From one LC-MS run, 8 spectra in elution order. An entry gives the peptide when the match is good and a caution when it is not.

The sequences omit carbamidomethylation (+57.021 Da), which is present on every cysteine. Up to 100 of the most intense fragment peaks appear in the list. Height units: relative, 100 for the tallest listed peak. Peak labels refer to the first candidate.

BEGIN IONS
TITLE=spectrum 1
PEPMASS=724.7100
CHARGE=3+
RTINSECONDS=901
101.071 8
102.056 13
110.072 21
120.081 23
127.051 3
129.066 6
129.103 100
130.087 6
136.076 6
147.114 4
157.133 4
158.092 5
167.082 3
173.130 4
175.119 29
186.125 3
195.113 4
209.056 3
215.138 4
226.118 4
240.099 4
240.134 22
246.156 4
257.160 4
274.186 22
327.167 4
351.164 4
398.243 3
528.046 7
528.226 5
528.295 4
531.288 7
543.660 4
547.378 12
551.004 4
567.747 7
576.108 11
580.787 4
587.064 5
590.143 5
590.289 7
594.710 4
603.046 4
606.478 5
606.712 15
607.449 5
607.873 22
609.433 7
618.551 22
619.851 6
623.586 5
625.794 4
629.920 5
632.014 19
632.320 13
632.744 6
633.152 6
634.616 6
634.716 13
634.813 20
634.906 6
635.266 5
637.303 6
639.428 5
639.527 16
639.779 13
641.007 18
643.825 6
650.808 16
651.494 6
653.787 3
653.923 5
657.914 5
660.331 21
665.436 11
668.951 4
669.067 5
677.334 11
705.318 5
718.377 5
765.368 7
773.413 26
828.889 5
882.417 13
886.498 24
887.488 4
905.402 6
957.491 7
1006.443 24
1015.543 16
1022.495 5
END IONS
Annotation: 175.119 = y1; 274.186 = y2; 531.288 = y4; 660.331 = y5; 773.413 = y6; 886.498 = y7; 1015.543 = y8; 158.092 = y1-NH3; 257.160 = y2-NH3; 240.134 = b2-H2O; 634.813 = b10-H2O++; 102.056 = a1; 101.071 = immonium Q
Proposed peptides:
1. EKKQQQ[Deamidated]EEKELLEQEVR: 0.30
2. EKKQQ[Deamidated]QEEKELLEQEVR: 0.30
3. EKKQ[Deamidated]QQEEKELLEQEVR: 0.30
Protein's organism: Homo sapiens

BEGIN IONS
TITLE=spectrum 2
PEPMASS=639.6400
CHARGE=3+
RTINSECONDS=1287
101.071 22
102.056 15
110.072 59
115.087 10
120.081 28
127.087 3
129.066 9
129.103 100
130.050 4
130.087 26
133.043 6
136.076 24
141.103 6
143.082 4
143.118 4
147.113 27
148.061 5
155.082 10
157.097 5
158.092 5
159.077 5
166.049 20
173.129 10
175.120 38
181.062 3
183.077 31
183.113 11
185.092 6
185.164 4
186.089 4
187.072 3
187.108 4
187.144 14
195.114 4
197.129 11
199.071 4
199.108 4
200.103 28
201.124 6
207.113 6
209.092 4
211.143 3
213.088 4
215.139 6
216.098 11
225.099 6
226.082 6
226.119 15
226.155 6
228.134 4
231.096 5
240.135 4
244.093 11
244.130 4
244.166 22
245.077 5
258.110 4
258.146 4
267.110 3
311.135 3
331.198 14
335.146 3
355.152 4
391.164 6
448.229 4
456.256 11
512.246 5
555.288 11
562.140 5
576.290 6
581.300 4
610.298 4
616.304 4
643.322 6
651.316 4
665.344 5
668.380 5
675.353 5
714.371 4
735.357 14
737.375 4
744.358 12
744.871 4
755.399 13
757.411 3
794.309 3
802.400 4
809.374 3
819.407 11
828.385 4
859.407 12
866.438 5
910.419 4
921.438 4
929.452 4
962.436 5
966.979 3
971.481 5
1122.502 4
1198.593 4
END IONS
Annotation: 147.113 = y1; 244.166 = y2; 331.198 = y3; 555.288 = y5; 668.380 = y6; 755.399 = y7; 737.375 = y13++; 859.407 = y15++; 200.103 = b2; 129.103 = y1-H2O; 130.087 = y1-NH3; 226.155 = y2-H2O; 157.097 = y3-H2O++; 226.119 = y4-NH3++; 866.438 = y8-NH3; 183.077 = b2-NH3; 101.071 = immonium Q; 102.056 = immonium E; 110.072 = immonium H; 120.081 = immonium F
Proposed peptides:
1. AQN[Deamidated]EFKDEAQSLSHSPK: 0.85
2. AQNEFKDEAQ[Deamidated]SLSHSPK: 0.10
3. AQNEFKDEAQSLSHSPK at M+1: 0.05
Chemical formula: C81H125N23O31
Precursor error: +3.6 ppm
Protein's organism: Homo sapiens
Stretches of unproven order: A1-Q2, N3-E4, F5-Q10, S13-H14
Likely also present: KM[Oxidation]DPSTCASTGSVQWSR/3 at m/z 638.62, with 175.120 = y1; 391.164 = b3; 448.229 = y3; 576.290 = y4; 675.353 = y5; 819.407 = y7

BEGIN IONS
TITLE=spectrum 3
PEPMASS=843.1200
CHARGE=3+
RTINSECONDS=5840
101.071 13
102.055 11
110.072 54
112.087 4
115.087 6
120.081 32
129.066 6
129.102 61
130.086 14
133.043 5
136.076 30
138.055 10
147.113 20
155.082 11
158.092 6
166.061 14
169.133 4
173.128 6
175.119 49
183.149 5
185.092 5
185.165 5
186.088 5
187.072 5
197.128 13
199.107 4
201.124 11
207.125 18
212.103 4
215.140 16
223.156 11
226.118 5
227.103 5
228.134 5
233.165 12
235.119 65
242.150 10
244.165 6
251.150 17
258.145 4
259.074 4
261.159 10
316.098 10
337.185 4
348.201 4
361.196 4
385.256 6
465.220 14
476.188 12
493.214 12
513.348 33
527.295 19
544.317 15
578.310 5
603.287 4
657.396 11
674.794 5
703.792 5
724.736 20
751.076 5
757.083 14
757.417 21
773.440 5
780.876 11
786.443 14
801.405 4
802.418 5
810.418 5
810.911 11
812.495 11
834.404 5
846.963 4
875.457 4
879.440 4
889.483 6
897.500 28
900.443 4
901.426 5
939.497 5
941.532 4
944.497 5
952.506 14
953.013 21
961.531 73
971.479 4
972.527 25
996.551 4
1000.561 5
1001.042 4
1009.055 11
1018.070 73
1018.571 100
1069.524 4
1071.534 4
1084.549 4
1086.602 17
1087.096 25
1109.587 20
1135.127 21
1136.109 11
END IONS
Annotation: 175.119 = y1; 385.256 = y3; 513.348 = y4; 812.495 = y7; 941.532 = y8; 773.440 = y13++; 846.963 = y14++; 897.500 = y15++; 961.531 = y16++; 1018.070 = y17++; 1086.602 = y18++; 1135.127 = y19++; 757.083 = y19+++; 493.214 = b5; 158.092 = y1-NH3; 953.013 = y16-NH3++; 1009.055 = y17-H2O++; 476.188 = b5-NH3; 465.220 = a5; 348.201 = int PHL; 101.071 = immonium Q; 102.055 = immonium E; 110.072 = immonium H; 112.087 = immonium R-NH3; 120.081 = immonium F; 757.417 = y19+++ iso1; 1018.571 = y17++ iso1; 1087.096 = y18++ iso1
Proposed peptides:
1. GSNPHLQTFTFTRVELGEKPLR: 0.99
Chemical formula: C113H179N33O33
Precursor error: +1.5 ppm
Protein's organism: Homo sapiens
Stretches of unproven order: G1-N3, T10-V14, L16-E18, P20-L21

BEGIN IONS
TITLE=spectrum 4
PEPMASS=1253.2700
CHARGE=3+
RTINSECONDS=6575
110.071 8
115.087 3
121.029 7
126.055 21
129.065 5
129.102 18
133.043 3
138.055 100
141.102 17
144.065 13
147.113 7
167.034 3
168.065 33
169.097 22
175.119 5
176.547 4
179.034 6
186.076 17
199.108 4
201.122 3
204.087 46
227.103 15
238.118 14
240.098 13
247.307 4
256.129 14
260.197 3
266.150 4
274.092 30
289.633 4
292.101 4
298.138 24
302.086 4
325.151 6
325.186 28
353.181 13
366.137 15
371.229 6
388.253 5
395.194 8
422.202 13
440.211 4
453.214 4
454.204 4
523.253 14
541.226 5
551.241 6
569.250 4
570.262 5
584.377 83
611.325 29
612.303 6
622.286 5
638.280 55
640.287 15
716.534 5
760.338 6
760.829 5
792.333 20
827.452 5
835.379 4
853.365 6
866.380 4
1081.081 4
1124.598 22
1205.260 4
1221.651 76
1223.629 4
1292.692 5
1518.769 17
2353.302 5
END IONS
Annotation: 147.113 = y1; 260.197 = y2; 388.253 = y3; 584.377 = y5; 827.452 = y7; 1124.598 = y10; 1221.651 = y11; 611.325 = y11++; 1292.692 = y12; 1518.769 = y14; 129.102 = y1-H2O; 371.229 = y3-NH3; 240.098 = b2-NH3; 353.181 = b3-NH3; 440.211 = b4-NH3; 569.250 = b5-NH3; 238.118 = int PAS-H2O; 256.129 = int PAS; 266.150 = int APP; 298.138 = int PEA; 325.186 = int PVQ; 395.194 = int PEAP; 523.253 = int PPAEQ; 541.226 = int PAEQD; 638.280 = int PPAEQD; 110.071 = immonium H
Proposed peptides:
1. QQLSEMKSHVEDGDIAGAPASSPEAPPAEQDPVQLK at M+1: 0.75
2. QQ[Deamidated]LSEMKSHVEDGDIAGAPASSPEAPPAEQDPVQLK: 0.10
Protein's organism: Homo sapiens

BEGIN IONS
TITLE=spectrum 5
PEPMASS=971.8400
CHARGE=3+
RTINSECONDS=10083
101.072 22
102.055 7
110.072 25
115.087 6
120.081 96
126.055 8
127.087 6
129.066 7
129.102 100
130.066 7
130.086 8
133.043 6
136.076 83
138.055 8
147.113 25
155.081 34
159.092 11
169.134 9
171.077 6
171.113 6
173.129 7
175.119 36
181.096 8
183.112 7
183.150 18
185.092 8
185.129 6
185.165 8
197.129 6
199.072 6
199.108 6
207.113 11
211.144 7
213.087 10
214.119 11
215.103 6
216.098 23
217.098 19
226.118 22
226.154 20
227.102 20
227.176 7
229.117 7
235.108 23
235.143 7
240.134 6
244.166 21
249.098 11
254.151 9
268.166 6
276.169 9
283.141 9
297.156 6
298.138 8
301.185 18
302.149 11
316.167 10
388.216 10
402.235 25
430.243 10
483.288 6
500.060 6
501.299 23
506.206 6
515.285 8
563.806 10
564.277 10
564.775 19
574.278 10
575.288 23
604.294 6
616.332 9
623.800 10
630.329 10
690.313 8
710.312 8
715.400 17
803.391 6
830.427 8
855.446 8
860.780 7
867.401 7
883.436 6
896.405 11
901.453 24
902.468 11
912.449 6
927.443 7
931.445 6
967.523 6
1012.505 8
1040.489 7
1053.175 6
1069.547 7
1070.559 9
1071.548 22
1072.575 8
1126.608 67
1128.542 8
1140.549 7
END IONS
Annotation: 147.113 = y1; 244.166 = y2; 301.185 = y3; 388.216 = y4; 501.299 = y5; 616.332 = y6; 715.400 = y7; 830.427 = y8; 901.453 = y9; 515.285 = y10++; 1126.608 = y11; 563.806 = y11++; 235.108 = b2; 623.800 = b12++; 129.102 = y1-H2O; 130.086 = y1-NH3; 226.154 = y2-H2O; 483.288 = y5-H2O; 883.436 = y9-H2O; 217.098 = b2-H2O; 316.167 = b3-H2O; 207.113 = a2; 254.151 = int VPG; 302.149 = int PGF; 430.243 = int PGFK; 102.055 = immonium E; 120.081 = immonium F
Proposed peptides:
1. FSVPGFKAEGPEVDVNLPKADVDISGPK at M+1: 0.90
Chemical formula: C132H206N32O42
Protein's organism: Homo sapiens
Stretches of unproven order: F1-S2, V3-E12, V13-L17

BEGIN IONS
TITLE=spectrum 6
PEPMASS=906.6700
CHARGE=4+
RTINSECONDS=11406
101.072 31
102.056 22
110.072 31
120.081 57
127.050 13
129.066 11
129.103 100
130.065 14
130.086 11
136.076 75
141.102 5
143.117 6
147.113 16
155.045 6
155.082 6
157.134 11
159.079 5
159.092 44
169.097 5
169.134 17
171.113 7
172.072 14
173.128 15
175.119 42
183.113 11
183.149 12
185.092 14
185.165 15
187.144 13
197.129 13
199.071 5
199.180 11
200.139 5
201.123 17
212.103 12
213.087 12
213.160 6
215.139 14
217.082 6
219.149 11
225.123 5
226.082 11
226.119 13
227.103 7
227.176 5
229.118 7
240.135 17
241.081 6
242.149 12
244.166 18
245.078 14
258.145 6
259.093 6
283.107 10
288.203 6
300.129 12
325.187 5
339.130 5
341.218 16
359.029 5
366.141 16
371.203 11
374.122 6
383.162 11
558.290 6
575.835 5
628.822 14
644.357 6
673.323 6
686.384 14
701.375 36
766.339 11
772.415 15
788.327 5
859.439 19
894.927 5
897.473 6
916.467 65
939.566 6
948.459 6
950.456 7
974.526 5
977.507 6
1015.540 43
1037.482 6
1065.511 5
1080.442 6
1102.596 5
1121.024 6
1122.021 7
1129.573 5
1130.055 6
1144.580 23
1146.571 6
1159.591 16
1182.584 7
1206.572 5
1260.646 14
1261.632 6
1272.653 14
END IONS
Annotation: 175.119 = y1; 644.357 = y5; 701.375 = y6; 772.415 = y7; 859.439 = y8; 916.467 = y9; 1015.540 = y10; 1144.580 = y11; 894.927 = y16++; 1130.055 = y20++; 1037.482 = y27+++; 172.072 = b2; 300.129 = b3; 155.045 = b2-NH3; 283.107 = b3-NH3; 383.162 = b4-H2O; 226.119 = int AGP; 325.187 = int AGPV; 374.122 = int DEE; 101.072 = immonium Q; 102.056 = immonium E; 136.076 = immonium Y
Proposed peptides:
1. GNQTIDEEYDSIKN[Deamidated]NIEEEEKEVGSAGPVICR: 0.40
2. GNQTIDEEYDSIKNN[Deamidated]IEEEEKEVGSAGPVICR: 0.35
3. GNQTIDEEYDSIKNNIEEEEKEVGSAGPVICR at M+1: 0.10
Protein's organism: Homo sapiens

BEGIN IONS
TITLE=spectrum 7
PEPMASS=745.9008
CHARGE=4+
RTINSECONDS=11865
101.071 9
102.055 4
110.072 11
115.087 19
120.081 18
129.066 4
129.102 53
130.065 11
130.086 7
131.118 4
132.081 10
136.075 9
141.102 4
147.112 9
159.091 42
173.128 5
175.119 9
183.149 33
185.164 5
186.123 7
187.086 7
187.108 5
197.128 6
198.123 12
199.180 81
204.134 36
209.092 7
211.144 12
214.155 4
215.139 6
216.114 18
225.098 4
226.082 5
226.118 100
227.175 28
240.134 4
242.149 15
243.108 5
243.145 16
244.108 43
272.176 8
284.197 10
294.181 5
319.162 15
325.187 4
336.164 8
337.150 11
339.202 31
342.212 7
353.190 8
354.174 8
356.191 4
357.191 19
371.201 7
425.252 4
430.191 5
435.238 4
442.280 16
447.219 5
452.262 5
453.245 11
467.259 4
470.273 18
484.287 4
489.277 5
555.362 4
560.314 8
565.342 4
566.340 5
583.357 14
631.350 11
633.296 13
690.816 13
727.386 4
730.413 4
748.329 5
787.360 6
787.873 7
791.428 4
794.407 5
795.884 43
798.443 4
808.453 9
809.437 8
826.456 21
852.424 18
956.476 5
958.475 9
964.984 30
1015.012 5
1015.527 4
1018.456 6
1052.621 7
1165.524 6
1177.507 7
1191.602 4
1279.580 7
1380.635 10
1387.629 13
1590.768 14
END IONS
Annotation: 147.112 = y1; 204.134 = y2; 319.162 = y3; 447.219 = y4; 633.296 = y5; 748.329 = y6; 1018.456 = y8; 1165.524 = y9; 1279.580 = y10; 1380.635 = y11; 690.816 = y11++; 1590.768 = y13; 795.884 = y13++; 852.424 = y14++; 964.984 = y16++; 227.175 = b2; 284.197 = b3; 470.273 = b4; 583.357 = b5; 1052.621 = b9; 129.102 = y1-H2O; 130.086 = y1-NH3; 186.123 = y2-H2O; 187.108 = y2-NH3; 430.191 = y4-NH3; 787.360 = y13-NH3++; 956.476 = y16-NH3++; 452.262 = b4-H2O; 565.342 = b5-H2O; 566.340 = b10-H2O++; 199.180 = a2; 442.280 = a4; 555.362 = a5; 325.187 = int VPQ; 339.202 = int PQL; 342.212 = int NKV; 356.191 = int IQN; 357.191 = int LGW; 371.201 = int QNK; 484.287 = int IQNK; 101.071 = immonium Q; 120.081 = immonium F; 159.091 = immonium W
Proposed peptides:
1. LLGWIQNKVPQLPITNFNRDWQDGK: 0.99
Chemical formula: C137H210N38O37
Precursor error: +0.7 ppm
Protein's organism: Homo sapiens
Stretches of unproven order: Q6-V9, P10-Q11, P13-I14, N18-R19

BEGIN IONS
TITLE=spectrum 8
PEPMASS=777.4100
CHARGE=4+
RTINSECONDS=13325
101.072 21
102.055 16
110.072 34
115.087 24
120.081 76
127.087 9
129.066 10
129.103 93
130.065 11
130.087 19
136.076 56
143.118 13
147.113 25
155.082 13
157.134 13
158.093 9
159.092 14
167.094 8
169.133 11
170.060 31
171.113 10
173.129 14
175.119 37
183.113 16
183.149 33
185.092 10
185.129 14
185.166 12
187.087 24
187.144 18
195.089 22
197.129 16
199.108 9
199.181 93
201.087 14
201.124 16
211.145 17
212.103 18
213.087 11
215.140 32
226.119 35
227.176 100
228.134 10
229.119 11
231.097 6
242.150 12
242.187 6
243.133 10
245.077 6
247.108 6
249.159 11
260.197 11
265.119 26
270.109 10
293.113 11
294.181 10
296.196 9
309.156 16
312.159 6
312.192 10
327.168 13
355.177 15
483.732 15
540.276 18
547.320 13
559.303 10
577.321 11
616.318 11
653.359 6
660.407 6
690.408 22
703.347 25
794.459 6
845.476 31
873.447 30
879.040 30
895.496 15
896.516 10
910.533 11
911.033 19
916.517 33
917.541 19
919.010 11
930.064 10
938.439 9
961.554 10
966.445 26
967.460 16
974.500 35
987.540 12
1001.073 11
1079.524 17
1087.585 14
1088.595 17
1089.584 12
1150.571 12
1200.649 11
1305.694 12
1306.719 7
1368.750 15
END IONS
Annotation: 147.113 = y1; 260.197 = y2; 187.144 = y3++; 845.476 = y8; 916.517 = y9; 987.540 = y10; 1088.595 = y11; 227.176 = b2; 1305.694 = b11; 653.359 = b11++; 129.103 = y1-H2O; 130.087 = y1-NH3; 242.187 = y2-H2O; 199.181 = a2; 102.055 = immonium E
Proposed peptides:
1. LLIPERDPLEEIAESSPQ[Deamidated]TAANSAAELLK: 0.70
2. LLIPERDPLEEIAESSPQTAANSAAELLK at M+1: 0.20
Protein's organism: Homo sapiens

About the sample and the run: The biological source of the sample is Homo sapiens. Sample conditions: material: primary fibroblasts; treatment: interleukin 1-beta; extract: cytoplasmic fraction; method: Q Exactive, data-dependent, label-free. The protease used was trypsin. Precursor fragmentation: HCD.